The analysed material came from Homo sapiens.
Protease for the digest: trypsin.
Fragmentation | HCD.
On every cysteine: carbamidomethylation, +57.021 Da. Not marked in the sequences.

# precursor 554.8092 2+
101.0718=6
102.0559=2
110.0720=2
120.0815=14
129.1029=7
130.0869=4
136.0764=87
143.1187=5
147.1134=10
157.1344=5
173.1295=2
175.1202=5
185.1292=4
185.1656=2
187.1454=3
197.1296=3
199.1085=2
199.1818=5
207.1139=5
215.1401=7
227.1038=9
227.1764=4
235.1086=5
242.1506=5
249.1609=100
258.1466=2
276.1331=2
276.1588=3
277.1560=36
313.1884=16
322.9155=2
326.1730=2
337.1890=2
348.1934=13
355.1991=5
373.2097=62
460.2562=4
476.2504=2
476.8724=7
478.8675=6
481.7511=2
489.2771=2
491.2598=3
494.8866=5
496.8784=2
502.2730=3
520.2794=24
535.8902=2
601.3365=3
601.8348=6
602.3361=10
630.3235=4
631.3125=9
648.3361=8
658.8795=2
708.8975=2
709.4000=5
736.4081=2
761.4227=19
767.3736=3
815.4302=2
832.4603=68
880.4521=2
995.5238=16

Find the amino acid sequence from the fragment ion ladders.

Charge 2+ and m/z 554.8092 put the neutral mass of the precursor at 1107.604 Da.

y series, C-terminal end first, starting from the mass of water plus a proton (19.018):
y1 147.1134: +128.0956 = K
y2 276.1588: +129.0454 = E
y3 373.2097: +97.0509 = P
y4 520.2794: +147.0697 = F
y5 648.3361: +128.0567 = Q
y6 761.4227: +113.0866 = L/I
y7 832.4603: +71.0376 = A
y8 995.5238: +163.0635 = Y
From the last y ion to the whole peptide (MH+): 113.09 = L/I

Here is the b series, read from the N-terminus and starting from a proton (1.007):
b2 277.1560: +276.1487 = a gap, perhaps L/I + Y
b3 348.1934: +71.0374 = A
b? 736.4081: +388.2147 = a stretch that the mass alone does not identify
MH+ minus water minus the last b ion: 354.19 = a stretch that the mass alone does not identify

We match the spectrum to LYALQFPEK, calculated mass 1107.596 Da. The masses do not tell L from I, so that choice is not read from the ladders.

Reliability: 99%
Annotated peaks: 101.0718 [Q immonium] | 102.0559 [E immonium] | 120.0815 [F immonium] | 129.1029 [y1-H2O+] | 130.0869 [y1-NH3+] | 136.0764 [Y immonium] | 147.1134 [y1+] | 157.1344 [internal AL-CO] | 185.1292 [internal AL] | 199.1085 [internal PE-CO] | 207.1139 [internal YA-CO] | 227.1038 [internal PE] | 235.1086 [internal YA] | 242.1506 [internal LQ] | 249.1609 [a2+] | 258.1466 [y2-H2O+] | 276.1331 [internal QF] | 276.1588 [y2+] | 277.1560 [b2+] | 313.1884 [internal ALQ] | 348.1934 [b3+] | 355.1991 [y3-H2O+] | 373.2097 [y3+] | 460.2562 [internal ALQF] | 476.2504 [internal YALQ] | 502.2730 [y4-H2O+] | 520.2794 [y4+] | 630.3235 [y5-H2O+] | 631.3125 [y5-NH3+] | 648.3361 [y5+] | 736.4081 [b6+] | 761.4227 [y6+] | 832.4603 [y7+] | 995.5238 [y8+]